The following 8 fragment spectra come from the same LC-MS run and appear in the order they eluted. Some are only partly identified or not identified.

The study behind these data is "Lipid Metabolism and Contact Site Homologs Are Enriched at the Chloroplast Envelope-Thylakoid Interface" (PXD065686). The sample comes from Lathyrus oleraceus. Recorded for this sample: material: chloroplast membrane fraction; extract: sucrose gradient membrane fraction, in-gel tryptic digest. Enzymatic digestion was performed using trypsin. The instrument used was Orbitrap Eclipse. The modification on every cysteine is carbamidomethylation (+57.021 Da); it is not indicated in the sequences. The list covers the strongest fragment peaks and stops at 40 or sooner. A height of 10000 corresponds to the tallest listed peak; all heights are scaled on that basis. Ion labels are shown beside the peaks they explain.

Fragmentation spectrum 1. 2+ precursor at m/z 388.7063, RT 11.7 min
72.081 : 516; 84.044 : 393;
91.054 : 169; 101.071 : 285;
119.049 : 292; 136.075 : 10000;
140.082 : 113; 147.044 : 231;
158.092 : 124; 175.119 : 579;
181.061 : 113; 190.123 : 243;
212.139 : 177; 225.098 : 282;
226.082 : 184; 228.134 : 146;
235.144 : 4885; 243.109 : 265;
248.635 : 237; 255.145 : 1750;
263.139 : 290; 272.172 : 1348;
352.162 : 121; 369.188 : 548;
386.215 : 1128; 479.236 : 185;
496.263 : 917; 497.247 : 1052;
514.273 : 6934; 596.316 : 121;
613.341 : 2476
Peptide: unidentified

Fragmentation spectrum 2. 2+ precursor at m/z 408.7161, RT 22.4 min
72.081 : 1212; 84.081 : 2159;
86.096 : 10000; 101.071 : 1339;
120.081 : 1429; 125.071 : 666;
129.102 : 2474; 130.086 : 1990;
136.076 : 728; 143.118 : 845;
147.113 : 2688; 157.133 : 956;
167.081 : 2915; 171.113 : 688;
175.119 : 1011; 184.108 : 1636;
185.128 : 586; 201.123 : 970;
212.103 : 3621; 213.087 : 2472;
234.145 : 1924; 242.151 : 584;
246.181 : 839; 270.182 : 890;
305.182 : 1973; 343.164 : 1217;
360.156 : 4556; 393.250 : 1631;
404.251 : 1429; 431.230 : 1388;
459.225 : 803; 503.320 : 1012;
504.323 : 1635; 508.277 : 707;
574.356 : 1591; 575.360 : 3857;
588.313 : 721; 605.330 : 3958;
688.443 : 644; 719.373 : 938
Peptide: none found
Part of the spectrum fits: GAIAVVASK (2+, m/z 408.25): 147.11 -> y1, 234.15 -> y2, 242.15 -> b3, 305.18 -> y3, 404.25 -> y4, 503.32 -> y5, 574.36 -> y6

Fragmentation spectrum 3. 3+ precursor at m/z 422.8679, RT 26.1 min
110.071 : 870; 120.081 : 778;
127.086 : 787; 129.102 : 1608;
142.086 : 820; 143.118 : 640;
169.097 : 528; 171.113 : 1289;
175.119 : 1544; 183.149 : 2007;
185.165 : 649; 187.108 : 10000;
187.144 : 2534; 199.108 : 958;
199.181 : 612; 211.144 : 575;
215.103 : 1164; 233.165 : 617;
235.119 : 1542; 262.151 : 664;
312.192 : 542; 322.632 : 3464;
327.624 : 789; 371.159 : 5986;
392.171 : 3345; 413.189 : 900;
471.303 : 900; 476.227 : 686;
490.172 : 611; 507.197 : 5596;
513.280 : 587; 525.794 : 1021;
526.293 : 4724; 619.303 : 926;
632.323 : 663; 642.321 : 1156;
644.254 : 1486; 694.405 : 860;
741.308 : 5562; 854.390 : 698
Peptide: no peptide assigned

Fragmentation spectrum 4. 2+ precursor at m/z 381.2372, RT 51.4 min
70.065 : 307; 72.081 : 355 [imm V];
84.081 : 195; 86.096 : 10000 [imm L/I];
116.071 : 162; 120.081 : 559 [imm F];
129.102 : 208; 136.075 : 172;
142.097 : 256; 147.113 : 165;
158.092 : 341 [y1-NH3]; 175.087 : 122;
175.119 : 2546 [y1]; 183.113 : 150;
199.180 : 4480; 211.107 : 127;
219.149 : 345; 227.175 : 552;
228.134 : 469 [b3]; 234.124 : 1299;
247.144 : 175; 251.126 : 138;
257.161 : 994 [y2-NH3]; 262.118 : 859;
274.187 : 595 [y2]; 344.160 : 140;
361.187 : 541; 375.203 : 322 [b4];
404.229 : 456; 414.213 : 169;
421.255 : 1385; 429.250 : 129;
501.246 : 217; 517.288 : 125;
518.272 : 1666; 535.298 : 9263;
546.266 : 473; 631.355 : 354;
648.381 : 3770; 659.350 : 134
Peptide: GLGFLVR (0.35); else LGGFLVR (0.05)
These differ by one swap of neighbours.

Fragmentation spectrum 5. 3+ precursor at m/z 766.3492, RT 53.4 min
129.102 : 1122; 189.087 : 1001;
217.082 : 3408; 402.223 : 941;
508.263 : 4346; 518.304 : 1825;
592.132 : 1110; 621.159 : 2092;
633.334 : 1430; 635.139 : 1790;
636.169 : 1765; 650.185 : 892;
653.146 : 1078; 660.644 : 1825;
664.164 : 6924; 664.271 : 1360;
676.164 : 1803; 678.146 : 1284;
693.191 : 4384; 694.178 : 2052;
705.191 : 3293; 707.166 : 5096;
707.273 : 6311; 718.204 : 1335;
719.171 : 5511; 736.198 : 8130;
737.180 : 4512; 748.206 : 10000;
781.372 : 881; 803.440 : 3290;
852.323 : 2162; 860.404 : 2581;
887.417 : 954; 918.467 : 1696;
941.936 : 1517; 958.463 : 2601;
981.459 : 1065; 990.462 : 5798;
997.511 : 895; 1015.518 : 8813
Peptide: not identified

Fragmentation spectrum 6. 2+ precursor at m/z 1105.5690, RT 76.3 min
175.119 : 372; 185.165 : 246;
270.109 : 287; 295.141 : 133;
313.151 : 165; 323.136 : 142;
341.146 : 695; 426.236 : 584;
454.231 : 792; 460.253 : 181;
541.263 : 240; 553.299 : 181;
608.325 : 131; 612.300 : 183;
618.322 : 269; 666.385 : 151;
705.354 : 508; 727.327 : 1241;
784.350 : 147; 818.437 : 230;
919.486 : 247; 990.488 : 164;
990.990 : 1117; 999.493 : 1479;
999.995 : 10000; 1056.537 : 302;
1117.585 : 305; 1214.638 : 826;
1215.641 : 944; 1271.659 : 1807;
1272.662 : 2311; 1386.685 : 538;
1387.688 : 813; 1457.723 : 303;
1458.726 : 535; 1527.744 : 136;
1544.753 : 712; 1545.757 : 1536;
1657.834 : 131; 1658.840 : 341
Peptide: no confident match

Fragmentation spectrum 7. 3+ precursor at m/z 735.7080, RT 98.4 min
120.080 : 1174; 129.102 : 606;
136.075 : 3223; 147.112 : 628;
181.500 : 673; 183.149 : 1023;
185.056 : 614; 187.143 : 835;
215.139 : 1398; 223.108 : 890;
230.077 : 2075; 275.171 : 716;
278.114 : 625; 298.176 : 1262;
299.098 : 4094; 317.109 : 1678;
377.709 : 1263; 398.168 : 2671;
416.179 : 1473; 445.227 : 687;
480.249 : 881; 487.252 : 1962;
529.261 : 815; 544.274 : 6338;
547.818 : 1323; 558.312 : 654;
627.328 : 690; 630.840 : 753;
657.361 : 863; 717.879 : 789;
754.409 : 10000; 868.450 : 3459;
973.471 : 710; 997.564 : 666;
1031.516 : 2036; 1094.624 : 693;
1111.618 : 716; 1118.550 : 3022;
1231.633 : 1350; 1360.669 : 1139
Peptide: unidentified
Part of the spectrum fits: DNSVITTLELSYNPIGPDGAK (3+, m/z 735.37): 147.11 -> y1, 230.08 -> b2, 275.17 -> y3, 317.11 -> b3, 416.18 -> b4, 487.25 -> y5, 529.26 -> b5, 544.27 -> y6, 657.36 -> y7, 754.41 -> y8, 868.45 -> y9, 1031.52 -> y10, 1118.55 -> y11, 1231.63 -> y12, 1360.67 -> y13

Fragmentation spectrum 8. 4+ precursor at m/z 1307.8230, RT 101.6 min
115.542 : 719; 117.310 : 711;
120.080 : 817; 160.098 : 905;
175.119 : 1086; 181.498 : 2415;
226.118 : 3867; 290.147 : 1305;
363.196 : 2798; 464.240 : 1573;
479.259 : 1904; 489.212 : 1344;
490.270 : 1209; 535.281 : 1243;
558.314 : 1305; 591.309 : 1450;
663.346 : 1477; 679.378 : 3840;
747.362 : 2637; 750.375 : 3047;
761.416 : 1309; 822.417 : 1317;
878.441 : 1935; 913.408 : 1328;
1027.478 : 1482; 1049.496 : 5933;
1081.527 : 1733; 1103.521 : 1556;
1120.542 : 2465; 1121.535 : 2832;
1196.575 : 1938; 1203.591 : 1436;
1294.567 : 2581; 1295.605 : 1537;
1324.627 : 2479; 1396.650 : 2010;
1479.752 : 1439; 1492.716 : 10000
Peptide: unassigned